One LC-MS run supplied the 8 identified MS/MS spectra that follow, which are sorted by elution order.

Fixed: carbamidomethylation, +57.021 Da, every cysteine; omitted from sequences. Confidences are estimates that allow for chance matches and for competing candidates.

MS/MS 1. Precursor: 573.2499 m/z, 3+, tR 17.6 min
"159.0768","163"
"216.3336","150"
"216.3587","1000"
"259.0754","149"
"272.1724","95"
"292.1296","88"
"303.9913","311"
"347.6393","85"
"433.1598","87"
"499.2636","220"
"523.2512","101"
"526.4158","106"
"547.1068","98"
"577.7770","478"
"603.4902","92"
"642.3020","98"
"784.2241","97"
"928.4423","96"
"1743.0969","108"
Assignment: SAEM(ox)EPEDSGGIHSQK (good)
What each peak is:
- 499.2636: y(4)
- 928.4423: y(9)
- 577.7770: y(11)^2
- 642.3020: y(12)^2
- 159.0768: b(2)

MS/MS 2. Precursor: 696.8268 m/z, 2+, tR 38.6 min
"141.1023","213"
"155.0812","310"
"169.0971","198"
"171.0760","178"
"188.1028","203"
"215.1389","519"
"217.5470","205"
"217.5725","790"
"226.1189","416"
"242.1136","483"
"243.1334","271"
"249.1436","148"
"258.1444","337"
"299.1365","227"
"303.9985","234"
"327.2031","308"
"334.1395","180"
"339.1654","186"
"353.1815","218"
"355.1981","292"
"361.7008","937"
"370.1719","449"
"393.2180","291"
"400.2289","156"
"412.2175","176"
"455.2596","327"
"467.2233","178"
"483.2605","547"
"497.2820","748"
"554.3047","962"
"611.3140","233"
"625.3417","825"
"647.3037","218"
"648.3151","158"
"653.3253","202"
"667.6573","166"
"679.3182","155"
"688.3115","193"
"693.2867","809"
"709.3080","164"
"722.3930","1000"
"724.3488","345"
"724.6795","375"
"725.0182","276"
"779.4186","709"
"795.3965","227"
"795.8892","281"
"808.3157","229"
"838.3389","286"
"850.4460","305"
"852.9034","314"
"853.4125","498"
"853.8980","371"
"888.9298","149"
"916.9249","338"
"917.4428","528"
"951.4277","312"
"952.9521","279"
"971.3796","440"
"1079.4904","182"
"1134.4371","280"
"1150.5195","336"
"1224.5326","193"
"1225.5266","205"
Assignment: EIAGALESASSDDK (good)
What each peak is:
- 709.3080: y(7)
- 838.3389: y(8)
- 951.4277: y(9)
- 1079.4904: y(11)
- 1150.5195: y(12)
- 243.1334: b(2)
- 353.1815: b(4)-18
- 215.1389: a(2)
- 688.3115: precursor-17^2
Likely also present: SGIYYDPDCSSK, charge 2, m/z 696.29; its peaks: b(3) 258.1444, y(6) 693.2867, y(7) 808.3157, y(8) 971.3796, y(9) 1134.4371

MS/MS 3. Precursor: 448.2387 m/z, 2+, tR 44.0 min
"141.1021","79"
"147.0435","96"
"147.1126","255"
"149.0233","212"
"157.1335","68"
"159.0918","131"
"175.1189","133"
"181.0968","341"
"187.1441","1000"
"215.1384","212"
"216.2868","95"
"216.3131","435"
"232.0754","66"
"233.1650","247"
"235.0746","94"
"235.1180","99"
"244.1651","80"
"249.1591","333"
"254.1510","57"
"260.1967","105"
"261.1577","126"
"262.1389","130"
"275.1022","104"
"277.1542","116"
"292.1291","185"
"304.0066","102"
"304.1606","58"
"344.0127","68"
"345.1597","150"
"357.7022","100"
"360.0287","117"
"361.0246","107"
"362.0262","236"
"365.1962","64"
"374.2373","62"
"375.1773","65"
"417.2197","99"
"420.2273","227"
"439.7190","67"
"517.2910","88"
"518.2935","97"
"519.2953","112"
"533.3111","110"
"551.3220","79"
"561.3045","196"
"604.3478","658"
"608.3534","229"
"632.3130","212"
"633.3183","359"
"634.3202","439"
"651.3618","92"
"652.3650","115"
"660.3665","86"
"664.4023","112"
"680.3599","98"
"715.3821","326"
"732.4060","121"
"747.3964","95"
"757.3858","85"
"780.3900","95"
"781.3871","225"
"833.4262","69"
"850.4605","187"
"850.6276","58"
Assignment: YQALCLK (firm)
What each peak is:
- 147.1126: y(1)
- 260.1967: y(2)
- 420.2273: y(3)
- 533.3111: y(4)
- 604.3478: y(5)
- 732.4060: y(6)
- 292.1291: b(2)
- 715.3821: y(6)-17
- 275.1022: b(2)-17
- 345.1597: b(3)-18

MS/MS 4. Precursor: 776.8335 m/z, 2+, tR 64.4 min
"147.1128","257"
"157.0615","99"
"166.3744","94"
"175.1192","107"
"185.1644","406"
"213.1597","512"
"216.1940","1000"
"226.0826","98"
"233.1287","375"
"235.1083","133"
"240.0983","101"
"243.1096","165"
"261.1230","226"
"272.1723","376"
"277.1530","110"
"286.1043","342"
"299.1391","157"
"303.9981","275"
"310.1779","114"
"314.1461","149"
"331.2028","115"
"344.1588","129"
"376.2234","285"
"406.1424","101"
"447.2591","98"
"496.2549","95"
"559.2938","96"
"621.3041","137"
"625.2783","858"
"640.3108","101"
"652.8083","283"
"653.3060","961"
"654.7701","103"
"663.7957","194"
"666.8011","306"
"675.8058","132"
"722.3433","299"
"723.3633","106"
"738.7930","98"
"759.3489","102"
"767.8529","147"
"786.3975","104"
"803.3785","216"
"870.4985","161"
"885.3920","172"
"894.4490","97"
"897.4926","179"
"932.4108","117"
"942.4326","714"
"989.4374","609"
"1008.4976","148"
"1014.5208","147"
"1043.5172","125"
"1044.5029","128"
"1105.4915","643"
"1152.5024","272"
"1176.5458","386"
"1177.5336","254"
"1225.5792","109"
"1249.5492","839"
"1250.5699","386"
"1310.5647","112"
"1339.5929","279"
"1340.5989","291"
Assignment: DSTPYGEYGSWYK (firm)
What each peak is:
- 147.1128: y(1)
- 310.1779: y(2)
- 496.2549: y(3)
- 640.3108: y(5)
- 803.3785: y(6)
- 932.4108: y(7)
- 989.4374: y(8)
- 1152.5024: y(9)
- 1249.5492: y(10)
- 625.2783: y(10)^2
- 675.8058: y(11)^2
- 666.8011: y(11)-18^2
- 286.1043: b(3)-18
Likely also present: VLYAYGYYTGEPR, charge 2, m/z 776.38; its peaks: y(1) 175.1192, b(2) 213.1597, y(2) 272.1723, b(3) 376.2234, b(4) 447.2591, y(6) 722.3433, y(8) 942.4326, y(9) 1105.4915, y(11) 1339.5929

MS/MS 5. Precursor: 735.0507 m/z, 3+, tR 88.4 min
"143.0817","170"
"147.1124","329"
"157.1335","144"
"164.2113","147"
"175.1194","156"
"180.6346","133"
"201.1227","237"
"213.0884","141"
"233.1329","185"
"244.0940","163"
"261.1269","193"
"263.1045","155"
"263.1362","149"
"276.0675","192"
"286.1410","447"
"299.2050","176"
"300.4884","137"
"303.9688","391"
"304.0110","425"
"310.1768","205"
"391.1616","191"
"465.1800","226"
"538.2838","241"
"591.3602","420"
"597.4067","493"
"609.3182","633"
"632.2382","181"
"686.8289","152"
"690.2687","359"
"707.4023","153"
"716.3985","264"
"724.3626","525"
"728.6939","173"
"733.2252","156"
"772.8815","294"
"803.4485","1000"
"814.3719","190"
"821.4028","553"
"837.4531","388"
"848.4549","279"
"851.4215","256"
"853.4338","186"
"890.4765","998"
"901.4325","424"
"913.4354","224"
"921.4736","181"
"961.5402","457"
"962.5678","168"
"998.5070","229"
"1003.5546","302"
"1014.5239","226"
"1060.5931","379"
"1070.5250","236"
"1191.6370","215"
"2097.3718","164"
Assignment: TSSPAQGGGAVVSTLSPDLGFVR (good)
What each peak is:
- 175.1194: y(1)
- 591.3602: y(5)
- 803.4485: y(7)
- 890.4765: y(8)
- 1003.5546: y(9)
- 1191.6370: y(11)
- 814.3719: b(10)
- 913.4354: b(11)
- 286.1410: int(DLG)

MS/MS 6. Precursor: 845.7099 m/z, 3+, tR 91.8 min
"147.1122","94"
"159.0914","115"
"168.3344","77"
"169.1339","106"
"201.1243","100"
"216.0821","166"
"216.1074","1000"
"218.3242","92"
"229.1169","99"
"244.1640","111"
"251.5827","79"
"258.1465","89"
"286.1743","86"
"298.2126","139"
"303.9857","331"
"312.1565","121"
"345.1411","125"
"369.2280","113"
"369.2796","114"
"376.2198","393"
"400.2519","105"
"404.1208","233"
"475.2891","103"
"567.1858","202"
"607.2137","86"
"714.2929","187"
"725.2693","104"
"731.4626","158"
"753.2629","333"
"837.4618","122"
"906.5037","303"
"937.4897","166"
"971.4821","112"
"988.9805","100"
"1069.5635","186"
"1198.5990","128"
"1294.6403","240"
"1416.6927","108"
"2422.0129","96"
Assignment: CDQYWPVDGSEEYGNFLVTQK (good)
What each peak is:
- 147.1122: y(1)
- 376.2198: y(3)
- 475.2891: y(4)
- 906.5037: y(8)
- 1069.5635: y(9)
- 1198.5990: y(10)
- 404.1208: b(3)
- 567.1858: b(4)
- 753.2629: b(5)
- 258.1465: y(2)-17
- 286.1743: y(5)-17^2
- 725.2693: a(5)
- 312.1565: int(PVD)
- 159.0914: Imm-W

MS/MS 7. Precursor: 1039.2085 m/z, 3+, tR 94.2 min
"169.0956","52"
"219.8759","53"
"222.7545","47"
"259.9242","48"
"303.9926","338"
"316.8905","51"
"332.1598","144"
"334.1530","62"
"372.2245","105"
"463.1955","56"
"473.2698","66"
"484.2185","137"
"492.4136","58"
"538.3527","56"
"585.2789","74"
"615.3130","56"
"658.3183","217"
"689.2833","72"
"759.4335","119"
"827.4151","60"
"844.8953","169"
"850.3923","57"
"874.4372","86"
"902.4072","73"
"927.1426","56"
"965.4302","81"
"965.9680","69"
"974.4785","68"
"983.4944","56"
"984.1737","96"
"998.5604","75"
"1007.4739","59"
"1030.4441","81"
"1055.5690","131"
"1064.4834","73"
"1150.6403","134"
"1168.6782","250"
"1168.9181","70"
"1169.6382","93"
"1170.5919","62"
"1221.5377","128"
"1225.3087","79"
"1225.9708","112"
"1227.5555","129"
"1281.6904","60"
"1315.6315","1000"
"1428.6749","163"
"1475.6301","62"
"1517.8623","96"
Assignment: LSLEQSQVLGIPAYSTIPTENCLQTPQK (good)
What each peak is:
- 372.2245: y(3)
- 473.2698: y(4)
- 874.4372: y(7)
- 1315.6315: y(11)
- 658.3183: y(11)^2
- 974.4785: y(17)^2
- 998.5604: b(9)
- 1055.5690: b(10)
- 1168.6782: b(11)
- 965.9680: y(17)-17^2
- 1150.6403: b(11)-18
- 332.1598: int(PAY)

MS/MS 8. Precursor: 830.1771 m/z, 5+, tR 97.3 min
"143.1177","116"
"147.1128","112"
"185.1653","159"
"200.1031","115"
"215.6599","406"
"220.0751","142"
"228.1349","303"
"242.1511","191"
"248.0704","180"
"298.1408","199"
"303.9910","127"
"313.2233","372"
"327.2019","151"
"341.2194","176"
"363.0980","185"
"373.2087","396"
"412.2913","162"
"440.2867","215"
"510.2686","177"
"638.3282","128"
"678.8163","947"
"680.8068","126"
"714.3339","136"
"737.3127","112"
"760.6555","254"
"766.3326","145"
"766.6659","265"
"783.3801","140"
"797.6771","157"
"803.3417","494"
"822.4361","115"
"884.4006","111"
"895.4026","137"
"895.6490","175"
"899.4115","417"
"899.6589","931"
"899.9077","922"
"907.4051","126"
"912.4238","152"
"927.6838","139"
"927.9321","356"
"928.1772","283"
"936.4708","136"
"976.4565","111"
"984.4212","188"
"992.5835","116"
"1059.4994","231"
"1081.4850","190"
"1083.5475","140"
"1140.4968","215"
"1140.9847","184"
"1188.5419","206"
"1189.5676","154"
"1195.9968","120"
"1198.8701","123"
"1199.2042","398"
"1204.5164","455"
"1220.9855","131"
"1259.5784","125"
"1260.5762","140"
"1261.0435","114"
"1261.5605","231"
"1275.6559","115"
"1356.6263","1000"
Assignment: CSDYDSDGSHDLIGTFHTSLAQLQAAPAEFECIHPEK (good)
What each peak is:
- 147.1128: y(1)
- 373.2087: y(3)
- 510.2686: y(4)
- 783.3801: y(6)
- 912.4238: y(7)
- 1059.4994: y(8)
- 1188.5419: y(9)
- 1259.5784: y(10)
- 1356.6263: y(11)
- 678.8163: y(11)^2
- 714.3339: y(12)^2
- 248.0704: b(2)
- 363.0980: b(3)
- 760.6555: b(21)^3
- 1204.5164: b(22)^2
- 803.3417: b(22)^3
- 1261.0435: b(23)^2
- 907.4051: b(25)^3
- 895.4026: y(7)-17
- 1195.9968: b(22)-17^2
- 220.0751: a(2)
- 298.1408: int(PAE)
- 1260.5762: y(10) iso1
Likely also present: LGGIVLPNDGQCHLENDVYTMSHYYDYPSIAHLVQK, charge 5, m/z 830.20; its peaks: b(3) 228.1349, b(4) 341.2194, b(5) 440.2867, y(9) 992.5835

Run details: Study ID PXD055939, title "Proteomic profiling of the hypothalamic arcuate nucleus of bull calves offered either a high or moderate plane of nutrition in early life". The sample was sourced from Bos taurus. The study asks how a high versus moderate plane of nutrition from 2 to 12 weeks of age affects the proteome of the hypothalamic arcuate nucleus in dairy bull calves, in the context of earlier reproductive development. Arcuate nucleus tissue was collected at 12 weeks of age from calves in both diet groups and analysed by label-free proteomics, alongside miRNA and mRNA sequencing. Conditions of this sample: material: hypothalamic arcuate nucleus. Proteins were proteolysed with trypsin. Setup: Q Exactive HF, HCD.